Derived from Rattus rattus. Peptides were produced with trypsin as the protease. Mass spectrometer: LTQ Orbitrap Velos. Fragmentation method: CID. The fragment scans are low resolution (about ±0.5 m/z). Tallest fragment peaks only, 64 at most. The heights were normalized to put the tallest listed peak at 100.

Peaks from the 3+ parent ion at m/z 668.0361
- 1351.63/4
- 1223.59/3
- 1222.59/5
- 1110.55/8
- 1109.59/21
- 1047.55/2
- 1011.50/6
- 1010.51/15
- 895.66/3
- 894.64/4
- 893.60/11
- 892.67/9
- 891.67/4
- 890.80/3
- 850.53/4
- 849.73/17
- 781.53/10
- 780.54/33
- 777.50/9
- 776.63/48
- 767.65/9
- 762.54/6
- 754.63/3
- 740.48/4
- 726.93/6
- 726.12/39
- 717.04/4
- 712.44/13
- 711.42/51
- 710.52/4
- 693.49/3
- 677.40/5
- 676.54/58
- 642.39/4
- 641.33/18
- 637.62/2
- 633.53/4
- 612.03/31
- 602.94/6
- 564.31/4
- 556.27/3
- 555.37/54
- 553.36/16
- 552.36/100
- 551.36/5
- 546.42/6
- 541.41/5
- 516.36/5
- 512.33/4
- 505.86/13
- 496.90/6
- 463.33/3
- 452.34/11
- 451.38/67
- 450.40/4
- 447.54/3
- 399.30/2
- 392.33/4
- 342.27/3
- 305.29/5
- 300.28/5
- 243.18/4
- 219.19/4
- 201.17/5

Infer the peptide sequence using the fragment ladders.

With a charge of 3+, the precursor at m/z 668.0361 amounts to 2001.086 Da as a neutral molecule.

y fragments, read from the C-terminus, starting with one water and one proton (19.018):
y1 451.38: +432.36 = K(+304.21)
y2 552.36: +100.98 = T
y4 780.54: +228.18 = a gap consistent with D + L/I, or E + V, or M + P, or N + N
y5 893.60: +113.06 = L/I
From the final y ion to the whole peptide (MH+): 1108.49 = an unread stretch

b-ion ladder, read starting at the N-terminus, from a single proton (1.007):
b1 392.33: +391.32 = S with the terminal +304.21
b2 463.33: +71.00 = A
b3 564.31: +100.98 = T
b4 711.42: +147.11 = a gap consistent with F, or M(+15.99)
b? 1010.51: +299.09 = a gap consistent with L/I + W
b? 1109.59: +99.08 = V
b? 1222.59: +113.00 = L/I
b? 1351.63: +129.04 = E
From: last b ion; to: whole peptide (MH+ - H2O); difference: 632.45 = an unread stretch

Between the cleavages of b 1351.63 and y 552.36, by the precursor mass: 99.11 = V

That gives (itraq8)-SAT[gap 147.11][gap 299.09]VLEVTK(itraq8); these steps do not settle the rest. L = Leu or Ile.

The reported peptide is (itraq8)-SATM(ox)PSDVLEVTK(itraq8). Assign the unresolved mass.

147.11: M(ox), 147.035 by calculation
299.09: PSD, 299.112 by calculation
Whole peptide: calculated 2001.091 Da, measured 2001.086.

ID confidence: 0.95
Peak annotations: 392.33 = b1 | 451.38 = y1 | 452.34 = y1 isotope | 463.33 = b2 | 505.86 = b7 2+ | 552.36 = y2 | 553.36 = y2 isotope | 555.37 = b8 2+ | 564.31 = b3 | 602.94 = b9-H2O 2+ | 612.03 = b9 2+ | 633.53 = y3-H2O | 676.54 = b10 2+ | 693.49 = b4-H2O | 711.42 = b4 | 712.44 = b4 isotope | 717.04 = b11-H2O 2+ | 726.12 = b11 2+ | 762.54 = y4-H2O | 767.65 = b12-H2O 2+ | 776.63 = b12 2+ | 780.54 = y4 | 781.53 = y4 isotope | 893.60 = y5 | 894.64 = y5 isotope | 1010.51 = b7 | 1011.50 = b7 isotope | 1109.59 = b8 | 1110.55 = b8 isotope | 1222.59 = b9 | 1223.59 = b9 isotope | 1351.63 = b10